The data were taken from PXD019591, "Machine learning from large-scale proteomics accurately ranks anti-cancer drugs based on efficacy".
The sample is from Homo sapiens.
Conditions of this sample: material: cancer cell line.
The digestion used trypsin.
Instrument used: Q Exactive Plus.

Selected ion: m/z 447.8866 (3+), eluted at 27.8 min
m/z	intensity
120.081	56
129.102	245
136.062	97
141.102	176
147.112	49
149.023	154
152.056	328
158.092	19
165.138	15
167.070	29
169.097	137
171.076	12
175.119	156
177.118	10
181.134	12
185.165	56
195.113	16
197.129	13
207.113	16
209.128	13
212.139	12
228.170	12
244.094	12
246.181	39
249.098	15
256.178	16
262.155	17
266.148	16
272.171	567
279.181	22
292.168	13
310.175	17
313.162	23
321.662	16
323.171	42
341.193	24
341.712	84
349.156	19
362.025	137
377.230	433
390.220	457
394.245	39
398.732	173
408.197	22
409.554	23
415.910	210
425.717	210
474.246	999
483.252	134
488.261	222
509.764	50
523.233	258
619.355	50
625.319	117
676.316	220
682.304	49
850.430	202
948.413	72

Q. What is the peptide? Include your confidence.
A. KPAPPQHFS(ph)PR - 99%

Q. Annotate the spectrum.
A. 120.081 is immonium F, 141.102 is internal PA-CO, 158.092 is y(1)-NH3, 169.097 is internal PA, 175.119 is y(1), 195.113 is internal PP, 209.128 is b(2)-NH3, 266.148 is internal PAP, 272.171 is y(2), 279.181 is b(3)-H2O, 313.162 is y(5)-H3PO4++, 323.171 is internal PPQ, 341.193 is y(3)-H3PO4, 349.156 is y(8)+++, 394.245 is b(4), 425.717 is y(7)-H3PO4++, 474.246 is y(8)-H3PO4++, 488.261 is y(4)-H3PO4, 509.764 is y(9)-H3PO4++, 523.233 is y(8)++, 619.355 is b(6), 625.319 is y(5)-H3PO4, 850.430 is y(7)-H3PO4, 948.413 is y(7)